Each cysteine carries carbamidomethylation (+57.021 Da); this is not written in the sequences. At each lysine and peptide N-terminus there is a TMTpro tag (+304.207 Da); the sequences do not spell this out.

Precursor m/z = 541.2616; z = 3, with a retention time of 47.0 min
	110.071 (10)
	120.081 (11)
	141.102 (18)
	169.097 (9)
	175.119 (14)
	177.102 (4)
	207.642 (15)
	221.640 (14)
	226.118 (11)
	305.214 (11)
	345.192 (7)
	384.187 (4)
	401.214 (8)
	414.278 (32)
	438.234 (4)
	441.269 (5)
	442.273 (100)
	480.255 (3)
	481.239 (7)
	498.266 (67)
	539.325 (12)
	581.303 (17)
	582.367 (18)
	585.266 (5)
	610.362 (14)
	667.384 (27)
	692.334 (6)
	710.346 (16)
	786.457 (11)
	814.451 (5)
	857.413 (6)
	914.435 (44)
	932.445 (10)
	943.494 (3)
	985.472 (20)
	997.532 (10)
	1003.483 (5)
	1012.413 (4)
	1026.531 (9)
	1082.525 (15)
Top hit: HPAGFET(ph)PPER, 0.99
Theoretical neutral mass: 1620.7622 Da
Precursor mass error: +0.5 ppm
Explained intensity: 89%
Cleavages seen: 9 of 10
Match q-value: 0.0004
Assigned peaks:
y1 175.119
y3 401.214
y4 498.266
y8 1012.413
b1 442.273
b1²⁺ 221.640
b2 539.325
b3 610.362
b4 667.384
b5 814.451
b6 943.494
y3-NH3 384.187
y4-H2O 480.255
y4-NH3 481.239
y5-H3PO4 581.303
y6-H3PO4 710.346
y7-H3PO4 857.413
y8-H3PO4 914.435
y9-H3PO4 985.472
y10-H3PO4 1082.525
b7-H3PO4 1026.531
a1 414.278
a3 582.367
a5 786.457
int(PA-CO) 141.102
int(PA) 169.097
int(PAG) 226.118
immonium H 110.071
immonium F 120.081
tag ion 305.214

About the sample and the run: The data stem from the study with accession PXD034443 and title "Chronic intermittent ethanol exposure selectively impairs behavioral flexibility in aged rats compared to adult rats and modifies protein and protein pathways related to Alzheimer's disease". The sample was sourced from Rattus norvegicus. The sample: material: hippocampus; time: aged (70 weeks old at start); extract: phosphopeptide enrichment; tmt mix: ethanol gavage and water gavage rats; fraction: 4. Protease used: trypsin. The instrument was Q Exactive HF.